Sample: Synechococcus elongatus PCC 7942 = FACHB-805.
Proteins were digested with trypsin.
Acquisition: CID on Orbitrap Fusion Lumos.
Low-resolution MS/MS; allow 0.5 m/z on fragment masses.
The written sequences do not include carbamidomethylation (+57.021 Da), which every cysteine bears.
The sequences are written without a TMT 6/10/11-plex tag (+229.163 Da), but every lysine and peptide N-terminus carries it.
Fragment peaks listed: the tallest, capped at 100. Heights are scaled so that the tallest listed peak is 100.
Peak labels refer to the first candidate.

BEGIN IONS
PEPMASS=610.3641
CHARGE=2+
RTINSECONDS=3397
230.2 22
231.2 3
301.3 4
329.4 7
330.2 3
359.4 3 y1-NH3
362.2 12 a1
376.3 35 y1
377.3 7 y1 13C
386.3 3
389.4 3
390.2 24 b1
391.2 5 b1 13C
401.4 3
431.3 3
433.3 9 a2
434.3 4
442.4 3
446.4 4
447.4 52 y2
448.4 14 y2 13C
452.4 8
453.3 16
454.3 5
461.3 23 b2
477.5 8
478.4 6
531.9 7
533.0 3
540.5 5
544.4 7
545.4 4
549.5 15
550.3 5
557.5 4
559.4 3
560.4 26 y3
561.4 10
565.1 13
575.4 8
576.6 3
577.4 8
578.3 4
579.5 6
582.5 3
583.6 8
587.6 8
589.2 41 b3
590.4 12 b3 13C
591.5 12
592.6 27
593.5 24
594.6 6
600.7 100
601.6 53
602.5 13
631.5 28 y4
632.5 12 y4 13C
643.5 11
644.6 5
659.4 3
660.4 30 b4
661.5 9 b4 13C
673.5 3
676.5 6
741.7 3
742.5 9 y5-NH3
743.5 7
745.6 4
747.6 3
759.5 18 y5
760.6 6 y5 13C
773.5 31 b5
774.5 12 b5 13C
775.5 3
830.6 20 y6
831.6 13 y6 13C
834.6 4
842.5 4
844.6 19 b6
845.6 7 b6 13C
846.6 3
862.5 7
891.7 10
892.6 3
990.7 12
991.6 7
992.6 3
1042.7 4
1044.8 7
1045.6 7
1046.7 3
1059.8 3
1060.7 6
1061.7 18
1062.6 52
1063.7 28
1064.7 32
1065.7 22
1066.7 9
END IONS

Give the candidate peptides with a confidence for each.
CAQAIAK, probability 0.99

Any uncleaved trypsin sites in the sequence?
No site was missed.

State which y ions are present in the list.
y1, y2, y3, y4, y5 and y6.

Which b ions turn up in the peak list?
b1, b2, b3, b4, b5 and b6.

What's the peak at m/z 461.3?
Identity of m/z 461.3: b2 - the first 2 residues (CA), charge 1+.